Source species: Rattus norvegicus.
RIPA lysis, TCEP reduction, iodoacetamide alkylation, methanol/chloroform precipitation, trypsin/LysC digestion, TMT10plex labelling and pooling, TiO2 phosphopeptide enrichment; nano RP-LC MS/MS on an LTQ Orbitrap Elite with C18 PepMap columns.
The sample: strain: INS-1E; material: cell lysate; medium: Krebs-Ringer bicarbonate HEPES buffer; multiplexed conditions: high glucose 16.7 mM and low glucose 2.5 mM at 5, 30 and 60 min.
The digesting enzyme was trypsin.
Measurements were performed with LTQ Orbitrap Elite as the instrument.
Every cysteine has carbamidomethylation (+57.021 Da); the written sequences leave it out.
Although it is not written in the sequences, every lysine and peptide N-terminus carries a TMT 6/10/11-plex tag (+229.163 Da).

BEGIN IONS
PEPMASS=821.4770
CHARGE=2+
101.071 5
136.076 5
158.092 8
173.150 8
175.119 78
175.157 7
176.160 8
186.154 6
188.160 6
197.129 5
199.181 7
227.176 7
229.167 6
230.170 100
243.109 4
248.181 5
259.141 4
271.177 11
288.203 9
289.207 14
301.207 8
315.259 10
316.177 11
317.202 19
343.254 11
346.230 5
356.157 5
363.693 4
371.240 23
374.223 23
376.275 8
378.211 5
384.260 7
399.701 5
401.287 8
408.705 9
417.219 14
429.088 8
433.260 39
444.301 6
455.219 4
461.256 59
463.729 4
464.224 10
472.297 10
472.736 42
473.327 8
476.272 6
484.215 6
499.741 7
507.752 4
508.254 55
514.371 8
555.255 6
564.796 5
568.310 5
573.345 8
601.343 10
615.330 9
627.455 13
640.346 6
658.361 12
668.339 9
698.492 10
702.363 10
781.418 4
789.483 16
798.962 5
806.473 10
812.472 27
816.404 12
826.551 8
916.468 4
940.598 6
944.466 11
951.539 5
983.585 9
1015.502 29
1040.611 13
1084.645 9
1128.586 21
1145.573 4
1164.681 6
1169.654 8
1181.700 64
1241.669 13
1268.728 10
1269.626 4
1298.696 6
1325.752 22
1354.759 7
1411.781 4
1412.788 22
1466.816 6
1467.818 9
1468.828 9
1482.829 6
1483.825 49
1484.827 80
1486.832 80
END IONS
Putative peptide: SGSPGSNQALLLLR
Posterior probability: 99%
Formula: C68[13C]4H125N20[15N]O22
Calculated monoisotopic mass: 1640.9413 Da
Bond coverage: 13 of 13
Protein match: Leucine-rich PPR motif-containing protein, mitochondrial (Lrpprc, Q5SGE0)
Order not fixed by the main ion series: none
Interpreted peaks: 101.071: imm Q; 158.092: y1-NH3; 175.119: y1; 230.170: intact tag; 271.177: y2-NH3; 288.203: y2; 289.207: a1; 317.202: b1; 346.230: a2; 356.157: internal PGSN; 374.223: b2; 384.260: y3-NH3; 401.287: y3; 433.260: a3; 461.256: b3; 484.215: internal PGSNQ; 514.371: y4; 555.255: internal PGSNQA; 615.330: b5; 627.455: y5; 698.492: y6; 702.363: b6; 812.472: precursor-H2O++; 816.404: b7; 826.551: y7; 916.468: a8; 940.598: y8; 944.466: b8; 1015.502: b9; 1084.645: y10; 1128.586: b10; 1164.681: y11-NH3; 1181.700: y11; 1241.669: b11; 1268.728: y12; 1325.752: y13; 1354.759: b12